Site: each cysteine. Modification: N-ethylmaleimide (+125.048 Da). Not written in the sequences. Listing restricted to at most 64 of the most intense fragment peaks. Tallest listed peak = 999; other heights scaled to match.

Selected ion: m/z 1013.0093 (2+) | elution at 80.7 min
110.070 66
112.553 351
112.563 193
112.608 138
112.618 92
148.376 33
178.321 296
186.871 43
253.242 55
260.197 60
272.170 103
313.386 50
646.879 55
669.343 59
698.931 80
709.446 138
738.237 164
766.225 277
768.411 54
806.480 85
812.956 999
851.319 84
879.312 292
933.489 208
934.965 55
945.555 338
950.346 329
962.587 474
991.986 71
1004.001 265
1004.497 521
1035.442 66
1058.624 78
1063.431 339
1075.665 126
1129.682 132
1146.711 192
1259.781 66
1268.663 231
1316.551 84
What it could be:
* CGDCHIALPGVPALRPR - confident
Modified residues: only the fixed ones; Monoisotopic mass: 2024.0084 Da; Precursor error: -2.2 ppm; Matched intensity: 68%; Source protein: 60S ribosomal protein l34 (FGENESH: predicted gene_1.465, A0A061AUV7); Species: Rhodotorula toruloides; Order not shown by the fragments: C1-D3, P9-V11, P12-R15, P16-R17
Peak labels: 110.070 imm(H); 272.170 y2; 698.931 y13²⁺; 709.446 y6; 766.225 b5; 812.956 y14²⁺; 851.319 a6; 879.312 b6; 945.555 y9-NH3; 950.346 b7; 962.587 y9; 1004.001 precursor-H2O²⁺; 1004.497 precursor-NH3²⁺; 1035.442 a8; 1063.431 b8; 1075.665 y10; 1129.682 y11-NH3; 1146.711 y11; 1259.781 y12; 1316.551 b11

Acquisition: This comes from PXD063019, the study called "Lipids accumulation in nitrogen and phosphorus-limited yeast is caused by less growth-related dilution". The study's record names Yarrowia lipolytica and Rhodotorula toruloides. Sample conditions: strain: IFO0880; material: cells; method: label-free data-dependent acquisition, Orbitrap Fusion Lumos. Proteins were digested with trypsin. MS2 fragmentation method: HCD.